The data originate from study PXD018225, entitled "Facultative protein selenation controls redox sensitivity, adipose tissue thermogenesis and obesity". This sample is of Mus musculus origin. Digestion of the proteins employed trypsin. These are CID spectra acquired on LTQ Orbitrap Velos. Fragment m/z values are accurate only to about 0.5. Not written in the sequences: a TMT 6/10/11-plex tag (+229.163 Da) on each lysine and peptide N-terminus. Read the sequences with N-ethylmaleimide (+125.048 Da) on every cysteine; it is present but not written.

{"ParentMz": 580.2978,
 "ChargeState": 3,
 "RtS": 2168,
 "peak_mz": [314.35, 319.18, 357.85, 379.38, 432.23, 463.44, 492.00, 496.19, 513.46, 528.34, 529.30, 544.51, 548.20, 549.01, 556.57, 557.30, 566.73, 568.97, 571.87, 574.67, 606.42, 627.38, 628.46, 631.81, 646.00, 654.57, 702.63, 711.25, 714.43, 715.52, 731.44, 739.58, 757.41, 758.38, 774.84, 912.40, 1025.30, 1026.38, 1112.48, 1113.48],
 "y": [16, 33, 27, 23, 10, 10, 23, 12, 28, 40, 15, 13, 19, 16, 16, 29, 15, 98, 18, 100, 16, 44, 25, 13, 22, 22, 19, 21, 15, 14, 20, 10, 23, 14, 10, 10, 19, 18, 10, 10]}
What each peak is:
mz,ion
319.18,y3
432.23,y4
757.41,y6
379.38,y6 2+
513.46,y9 2+
1112.48,y10
606.42,y11 2+
528.34,b3
627.38,b4
714.43,b5
463.44,b7 2+
492.00,b8 2+
654.57,b10 2+
739.58,b12 2+
574.67,parent-H2O 3+
529.30,b3 13C
758.38,y6 13C
Likeliest peptide: GIQVSN(-17.03)NGPCLGSR
Confidence: 20%
Runners-up: GIQVSNN(-17.03)GPCLGSR (20%)
These differ only in where the modification sits.
Precursor neutral mass: 1737.872 Da